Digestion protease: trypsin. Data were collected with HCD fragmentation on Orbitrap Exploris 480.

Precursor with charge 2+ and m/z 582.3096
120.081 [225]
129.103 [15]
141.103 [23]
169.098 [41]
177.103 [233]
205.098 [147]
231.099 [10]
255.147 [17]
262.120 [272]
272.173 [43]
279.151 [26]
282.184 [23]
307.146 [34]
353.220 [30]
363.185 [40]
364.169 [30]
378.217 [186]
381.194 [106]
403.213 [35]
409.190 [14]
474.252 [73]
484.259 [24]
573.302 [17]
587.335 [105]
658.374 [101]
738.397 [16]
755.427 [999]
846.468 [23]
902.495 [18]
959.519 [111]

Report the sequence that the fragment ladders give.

For precursor m/z 582.3096 and charge 2+: neutral mass 1162.605 Da.

The y series is read from the C-terminus and starts from water plus a proton (19.018):
y2 272.173: +253.155 = a gap that may be P + R (this step gives no order)
y3 403.213: +131.040 = M
y4 474.252: +71.039 = A
y5 587.335: +113.083 = L/I
y6 658.374: +71.039 = A
y7 755.427: +97.053 = P
y8 902.495: +147.068 = F
y9 959.519: +57.024 = G
How far from the last y ion to MH+? 204.09 = a gap that may be F + G (this step gives no order)

b series, N-terminal end first, starting from the mass of a proton (1.007):
b2 205.098: +204.091 = a gap that may be F + G (this step gives no order)
b3 262.120: +57.022 = G
b4 409.190: +147.070 = F

So far the sequence reads <204.091>GFPALAM<253.155>, with masses in place of the unread parts. I and L are not distinguished.

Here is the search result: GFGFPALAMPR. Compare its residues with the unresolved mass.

GF weighs 204.090, for the gap of 204.091.
PR weighs 253.154, for the gap of 253.155.
Peptide mass: 1162.596 Da (calculated).

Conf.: near certain, 99%
Peaks accounted for: Imm-F = 120.081; int PA-CO = 141.103; int PA = 169.098; a2 = 177.103; b2 = 205.098; y2-NH3 = 255.147; b3 = 262.120; y2 = 272.173; int PAL = 282.184; int PALA = 353.220; y7²⁺ = 378.217; a4 = 381.194; y3 = 403.213; b4 = 409.190; y4 = 474.252; int PALAM = 484.259; precursor-H2O²⁺ = 573.302; y5 = 587.335; y6 = 658.374; y7-NH3 = 738.397; y7 = 755.427; y8 = 902.495; y9 = 959.519